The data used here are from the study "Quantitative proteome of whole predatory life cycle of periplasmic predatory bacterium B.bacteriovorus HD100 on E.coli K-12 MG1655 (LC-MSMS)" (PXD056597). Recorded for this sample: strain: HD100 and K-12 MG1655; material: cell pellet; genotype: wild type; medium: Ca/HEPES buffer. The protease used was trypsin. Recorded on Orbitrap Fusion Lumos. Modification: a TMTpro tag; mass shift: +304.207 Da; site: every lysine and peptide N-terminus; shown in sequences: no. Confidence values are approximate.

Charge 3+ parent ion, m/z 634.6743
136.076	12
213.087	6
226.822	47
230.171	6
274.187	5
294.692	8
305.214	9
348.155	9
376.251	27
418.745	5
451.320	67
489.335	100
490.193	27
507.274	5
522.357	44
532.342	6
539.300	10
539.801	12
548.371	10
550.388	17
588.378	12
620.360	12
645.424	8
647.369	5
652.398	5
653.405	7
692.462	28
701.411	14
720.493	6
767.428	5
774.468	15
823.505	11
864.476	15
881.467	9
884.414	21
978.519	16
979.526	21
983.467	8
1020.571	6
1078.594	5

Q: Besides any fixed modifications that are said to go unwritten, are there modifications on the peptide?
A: No modification to report.

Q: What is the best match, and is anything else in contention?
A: AFMDDVMSLHK
Certainty: 0.99
Other contenders: none close

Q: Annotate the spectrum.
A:
y1 +K 451.320
y2 +H 588.378
y2++ 294.692
b1 +A 376.251
b5 884.414
cleaved tag 305.214